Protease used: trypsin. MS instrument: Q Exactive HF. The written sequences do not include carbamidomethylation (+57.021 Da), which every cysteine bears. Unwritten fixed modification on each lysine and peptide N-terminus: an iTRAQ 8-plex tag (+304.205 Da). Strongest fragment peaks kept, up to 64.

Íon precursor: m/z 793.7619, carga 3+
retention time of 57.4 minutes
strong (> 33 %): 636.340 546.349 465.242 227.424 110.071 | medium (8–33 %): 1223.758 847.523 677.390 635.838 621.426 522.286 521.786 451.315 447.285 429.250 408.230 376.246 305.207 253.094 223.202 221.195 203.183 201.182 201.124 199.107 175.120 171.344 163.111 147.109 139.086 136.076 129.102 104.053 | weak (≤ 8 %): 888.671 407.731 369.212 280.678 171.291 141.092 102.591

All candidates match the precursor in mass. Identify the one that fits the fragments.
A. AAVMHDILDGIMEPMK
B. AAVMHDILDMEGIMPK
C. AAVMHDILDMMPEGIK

C, which is AAVMHDILDMMPEGIK. For the b and y ions, the match counts are 9 for A, 9 for B and 11 for C.

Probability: 99%
Fragment assignments:
| m/z | ion |
|---|---|
| 465.242 | b6(2+) |
| 110.071 | imm(H) |
| 546.349 | b3 |
| 635.838 | b9(2+) |
| 677.390 | b4 |
| 451.315 | y1 |
| 522.286 | b7(2+) M+1 |
| 376.246 | b1 |
| 521.786 | b7(2+) |
| 447.285 | b2 |
| 621.426 | y3 |
| 847.523 | y5 |
| 104.053 | imm(M) |
| 407.731 | b5(2+) |